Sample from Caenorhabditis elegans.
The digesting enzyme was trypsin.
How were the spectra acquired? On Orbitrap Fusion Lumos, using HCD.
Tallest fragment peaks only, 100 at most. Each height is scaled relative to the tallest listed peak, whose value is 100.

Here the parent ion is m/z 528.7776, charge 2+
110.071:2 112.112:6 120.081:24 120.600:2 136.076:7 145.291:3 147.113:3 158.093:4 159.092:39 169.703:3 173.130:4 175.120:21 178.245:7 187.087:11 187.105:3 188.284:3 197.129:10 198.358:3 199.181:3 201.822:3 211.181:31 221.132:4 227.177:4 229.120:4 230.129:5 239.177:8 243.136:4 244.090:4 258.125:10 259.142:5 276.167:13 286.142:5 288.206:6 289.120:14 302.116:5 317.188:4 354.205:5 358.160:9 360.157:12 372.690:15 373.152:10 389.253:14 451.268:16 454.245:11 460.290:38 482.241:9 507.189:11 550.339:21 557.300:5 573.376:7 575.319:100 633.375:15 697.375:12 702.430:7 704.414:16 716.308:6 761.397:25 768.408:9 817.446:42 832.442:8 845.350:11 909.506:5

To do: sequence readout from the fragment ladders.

Given a precursor m/z of 528.7776 and a charge of 2+, the neutral mass equals 1055.541 Da.

y ions read from the C-terminal end; the starting point is water plus a proton (19.018):
y1 175.120: +156.102 = R
y2 276.167: +101.047 = T
y3 389.253: +113.086 = L/I
y4 460.290: +71.037 = A
y5 575.319: +115.029 = D
y6 761.397: +186.078 = W
y7 832.442: +71.045 = A
The last y ion falls 224.11 short of MH+, which corresponds to a gap that fits H + S (order open)

Result: [224.11 Da]AWDALTR, incomplete where a mass is shown. Leu and Ile weigh the same, so both are written L.

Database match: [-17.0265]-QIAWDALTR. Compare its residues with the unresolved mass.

Gap 224.11 -> [-17.0265]-QI (224.116)
Peptide mass: 1055.540 Da (calculated).

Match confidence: 99%
Fragment matches: y_1 +R at 175.120, y_2 +T at 276.167, y_3 +L at 389.253, y_4 +A at 460.290, y_5 +D at 575.319, y_6 +W at 761.397, y_7 +A at 832.442, b_4 at 482.241, y_1-NH3 at 158.093, y_2-NH3 at 259.142, y_6-NH3(2+) at 372.690, a_2 at 197.129, a_4 at 454.245, int AW-CO at 230.129, int AW at 258.125, int WD at 302.116, int AWD at 373.152, imm(W) at 159.092